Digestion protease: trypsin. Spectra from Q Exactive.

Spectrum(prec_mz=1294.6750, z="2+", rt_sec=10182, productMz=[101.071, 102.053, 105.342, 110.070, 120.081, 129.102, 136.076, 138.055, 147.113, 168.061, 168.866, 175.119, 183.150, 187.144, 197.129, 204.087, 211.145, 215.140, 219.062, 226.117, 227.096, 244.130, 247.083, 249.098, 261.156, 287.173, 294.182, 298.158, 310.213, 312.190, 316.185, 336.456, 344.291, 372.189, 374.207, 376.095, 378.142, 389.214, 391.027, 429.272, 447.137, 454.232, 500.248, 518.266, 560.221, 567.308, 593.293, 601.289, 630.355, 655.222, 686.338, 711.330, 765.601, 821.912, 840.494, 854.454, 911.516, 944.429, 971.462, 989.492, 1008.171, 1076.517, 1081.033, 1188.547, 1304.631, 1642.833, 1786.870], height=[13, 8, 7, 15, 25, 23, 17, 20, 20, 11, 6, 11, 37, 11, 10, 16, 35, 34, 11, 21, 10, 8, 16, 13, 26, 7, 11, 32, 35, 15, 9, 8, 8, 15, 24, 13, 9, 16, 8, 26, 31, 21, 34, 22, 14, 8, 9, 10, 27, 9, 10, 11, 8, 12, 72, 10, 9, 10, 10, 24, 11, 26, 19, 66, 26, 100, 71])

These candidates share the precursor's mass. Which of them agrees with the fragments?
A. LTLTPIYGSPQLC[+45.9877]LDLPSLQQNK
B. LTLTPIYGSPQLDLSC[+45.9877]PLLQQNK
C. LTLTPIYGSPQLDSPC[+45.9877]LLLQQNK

Answer: B
b and y ions that find a matching peak: 10 for A, 13 for B and 10 for C.

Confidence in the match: 0.99
Fragment ions:
101.071: imm. Q
129.102: y1-H2O
136.076: imm. Y
147.113: y1
183.150: internal PI-CO
187.144: a2
197.129: b2-H2O
211.145: internal PI
215.140: b2
226.117: internal PQ
244.130: y2-NH3
261.156: y2
294.182: internal LTP-H2O
310.213: b3-H2O
312.190: internal LTP
316.185: internal TLT
372.189: y3-NH3
374.207: internal PIY
389.214: y3
429.272: b4
454.232: internal PQLD
500.248: y4-NH3
630.355: y5
821.912: y14++
840.494: y7
989.492: y8
1076.517: y9
1304.631: y11
1642.833: y14
1786.870: y16